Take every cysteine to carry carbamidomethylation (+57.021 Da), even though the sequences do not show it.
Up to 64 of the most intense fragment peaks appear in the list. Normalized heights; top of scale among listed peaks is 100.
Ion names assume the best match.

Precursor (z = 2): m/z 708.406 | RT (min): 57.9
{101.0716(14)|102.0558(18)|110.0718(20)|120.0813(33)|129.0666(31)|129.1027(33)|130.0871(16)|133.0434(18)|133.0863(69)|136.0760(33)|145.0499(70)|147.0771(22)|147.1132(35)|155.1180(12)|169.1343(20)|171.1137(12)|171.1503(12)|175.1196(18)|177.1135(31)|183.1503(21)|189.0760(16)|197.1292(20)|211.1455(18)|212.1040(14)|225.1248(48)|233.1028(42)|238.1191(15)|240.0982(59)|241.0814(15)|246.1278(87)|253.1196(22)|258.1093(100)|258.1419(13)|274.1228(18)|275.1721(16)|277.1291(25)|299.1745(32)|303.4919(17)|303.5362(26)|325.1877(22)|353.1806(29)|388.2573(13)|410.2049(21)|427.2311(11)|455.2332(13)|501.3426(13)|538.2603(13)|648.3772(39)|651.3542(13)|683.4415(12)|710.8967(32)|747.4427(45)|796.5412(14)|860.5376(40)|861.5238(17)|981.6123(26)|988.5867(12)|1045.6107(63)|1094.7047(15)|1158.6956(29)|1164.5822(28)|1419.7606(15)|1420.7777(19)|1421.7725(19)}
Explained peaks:
258.11,b2
1045.61,y9
240.10,b2-H2O
747.44,y6
860.54,y7
648.38,y5
147.11,y1
129.10,y1-H2O
299.17,internal QIG
353.18,b3-H2O
1158.70,y10
981.61,y9-CH4SO
410.20,b4-H2O
102.06,a1
275.17,y2
130.09,y1-NH3
241.08,b2-NH3
101.07,imm Q
501.34,y4
388.26,y3
651.35,b6-H2O
538.26,b5-H2O
988.59,y8
427.23,internal QIGQ
Candidates, best first: {"EQIGQLVM(ox)LLQK": "almost certain"}
PTMs: oxidation on M8 | Calculated mass: 1414.7854 Da | Bond coverage: 10 of 11 | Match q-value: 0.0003 | Precursor neutral mass: 1414.797 Da

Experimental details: The specimen is from Cohnella sp. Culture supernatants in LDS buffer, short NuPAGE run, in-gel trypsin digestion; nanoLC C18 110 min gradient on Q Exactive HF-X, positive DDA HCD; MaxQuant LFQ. Peptides were produced with trypsin as the protease. Peptide fragmentation: HCD.